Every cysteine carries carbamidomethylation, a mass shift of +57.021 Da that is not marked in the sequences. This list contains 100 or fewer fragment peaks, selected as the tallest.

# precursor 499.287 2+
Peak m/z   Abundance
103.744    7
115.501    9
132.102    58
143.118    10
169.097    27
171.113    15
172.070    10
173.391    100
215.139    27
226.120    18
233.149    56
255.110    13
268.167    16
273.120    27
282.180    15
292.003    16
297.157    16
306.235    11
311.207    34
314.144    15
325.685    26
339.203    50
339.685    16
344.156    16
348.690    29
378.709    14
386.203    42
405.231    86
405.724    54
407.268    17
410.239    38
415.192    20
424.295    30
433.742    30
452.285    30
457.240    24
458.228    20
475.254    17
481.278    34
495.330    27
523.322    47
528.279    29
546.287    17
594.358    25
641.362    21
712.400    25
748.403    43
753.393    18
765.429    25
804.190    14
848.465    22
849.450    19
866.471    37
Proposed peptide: IGPALAAGNTL (prob. 0.99)
Chemical formula: C44H76N12O14 | Share of listed intensity explained: 62% | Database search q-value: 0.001 | Observed mass: 996.559 Da
Matched peaks: 132.102 (y1); 233.149 (y2); 339.203 (b4); 523.322 (b6); 748.403 (b9-17); 386.203 (y4-18); 866.471 (b10); 481.278 (internal PALAAG); 311.207 (a4); 452.285 (b5); 528.279 (y6-18); 495.330 (a6); 215.139 (y2-18); 273.120 (internal GNT); 169.097 (internal PA); 594.358 (b7); 765.429 (b9); 712.400 (y8-18); 457.240 (y5-18); 848.465 (b10-18); 641.362 (y7-18); 458.228 (y5-17); 849.450 (b10-17); 226.120 (internal GPA); 475.254 (y5); 546.287 (y6); 268.167 (b3); 344.156 (internal AGNT); 171.113 (b2); 314.144 (internal AAGN); 282.180 (internal PAL); 255.110 (internal GNT-18); 172.070 (internal GN); 143.118 (a2)

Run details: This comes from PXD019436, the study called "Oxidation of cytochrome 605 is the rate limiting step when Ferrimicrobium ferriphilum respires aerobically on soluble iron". This one is from Ferrimicrobium acidiphilum DSM 19497. Recorded for this sample: run type: fraction series; strain: DSM 19497; material: cells; fraction: basic reverse phase fraction 09. Protein digestion was performed with trypsin. Data were collected with HCD fragmentation on Orbitrap Fusion.